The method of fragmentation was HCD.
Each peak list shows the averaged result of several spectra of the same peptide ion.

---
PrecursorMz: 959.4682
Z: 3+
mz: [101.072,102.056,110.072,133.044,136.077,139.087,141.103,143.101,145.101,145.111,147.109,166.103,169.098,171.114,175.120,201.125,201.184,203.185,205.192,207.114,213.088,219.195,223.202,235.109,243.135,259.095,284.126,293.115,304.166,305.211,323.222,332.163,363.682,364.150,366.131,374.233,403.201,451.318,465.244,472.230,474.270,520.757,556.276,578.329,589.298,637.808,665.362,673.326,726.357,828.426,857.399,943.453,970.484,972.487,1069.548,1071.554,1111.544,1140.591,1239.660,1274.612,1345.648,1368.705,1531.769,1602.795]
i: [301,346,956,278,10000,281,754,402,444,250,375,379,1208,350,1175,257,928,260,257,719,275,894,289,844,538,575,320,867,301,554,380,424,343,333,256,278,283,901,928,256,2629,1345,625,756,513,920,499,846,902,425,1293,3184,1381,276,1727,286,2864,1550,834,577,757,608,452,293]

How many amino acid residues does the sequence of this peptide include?
Peptide length = 22 residues.

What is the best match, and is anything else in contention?
#1 (itraq8)-C(cam)ISYDPAYAYEVAVIMHDGLER [very strong]

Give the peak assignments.
102.056 (E immonium); 110.072 (H immonium); 133.044 (C(cam) immonium); 136.077 (Y immonium); 141.103 (internal-PA-28); 169.098 (internal-PA); 171.114 (internal-VA); 175.120 (y1); 201.125 (internal-IS); 207.114 (internal-AY-28); 213.088 (internal-DP); 235.109 (internal-AY); 243.135 (internal-LE); 284.126 (internal-DPA); 293.115 (internal-YE); 304.166 (y2); 305.211 (tag ion); 332.163 (internal-PAY); 363.682 (y6(2+)); 364.150 (internal-AYE); 366.131 (internal-SYD); 403.201 (internal-PAYA); 465.244 (b1); 474.270 (y4); 578.329 (b2); 589.298 (y5); 665.362 (b3); 726.357 (y6); 828.426 (b4); 857.399 (y7); 943.453 (b5); 970.484 (y8); 1069.548 (y9); 1111.544 (b7); 1140.591 (y10); 1239.660 (y11); 1274.612 (b8); 1345.648 (b9); 1368.705 (y12); 1531.769 (y13); 1602.795 (y14)

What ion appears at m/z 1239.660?
It is y11 at m/z 1239.660: the last 11 residues (VAVIMHDGLER), charge 1+.

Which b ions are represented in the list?
b1, b2, b3, b4, b5, b7, b8 and b9.

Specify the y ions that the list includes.
y1, y2, y4, y5, y6, y7, y8, y9, y10, y11, y12, y13 and y14.

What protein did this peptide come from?
Pyruvate dehydrogenase E1 component (aceE, P0AFG8), residues 656 to 677.